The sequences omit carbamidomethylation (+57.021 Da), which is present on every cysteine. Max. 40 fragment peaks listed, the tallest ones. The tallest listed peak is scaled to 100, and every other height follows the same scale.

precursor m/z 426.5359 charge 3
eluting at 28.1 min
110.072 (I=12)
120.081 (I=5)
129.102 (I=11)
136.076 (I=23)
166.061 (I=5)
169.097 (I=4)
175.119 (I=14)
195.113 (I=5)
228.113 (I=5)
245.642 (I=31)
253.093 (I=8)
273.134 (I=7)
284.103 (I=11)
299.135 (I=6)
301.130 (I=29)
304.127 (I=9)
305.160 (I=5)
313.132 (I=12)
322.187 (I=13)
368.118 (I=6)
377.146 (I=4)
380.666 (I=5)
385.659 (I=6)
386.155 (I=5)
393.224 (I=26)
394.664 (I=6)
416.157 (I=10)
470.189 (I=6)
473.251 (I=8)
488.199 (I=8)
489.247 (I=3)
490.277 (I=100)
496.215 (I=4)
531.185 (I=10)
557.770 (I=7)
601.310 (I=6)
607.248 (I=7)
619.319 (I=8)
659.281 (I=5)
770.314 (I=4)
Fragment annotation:
175.119 → y1
322.187 → y2
393.224 → y3
490.277 → y4
245.642 → y4^2+
619.319 → y5
557.770 → y9^2+
301.130 → b2
416.157 → b3
531.185 → b4
659.281 → b5
394.664 → b6^2+
305.160 → y2-NH3
473.251 → y4-NH3
770.314 → b6-H2O
385.659 → b6-H2O^2+
386.155 → b6-NH3^2+
273.134 → a2
169.097 → int(PA)
253.093 → int(HD)
368.118 → int(HDD)
488.199 → int(DDKQ(+0.98))
496.215 → int(HDDK)
110.072 → H immonium
120.081 → F immonium
136.076 → Y immonium
Call: YHDDKQ(+0.98)PAFR
How sure: 99%
PTMs: deamidation on Q6; Formula: C57H80N16O18; Mass error: +1.7 ppm; Source protein: Glucoside xylosyltransferase 1 (GXYLT1, Q4G148); Observed mass: 1276.586 Da

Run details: The material is from Homo sapiens. The data were collected using HCD fragmentation.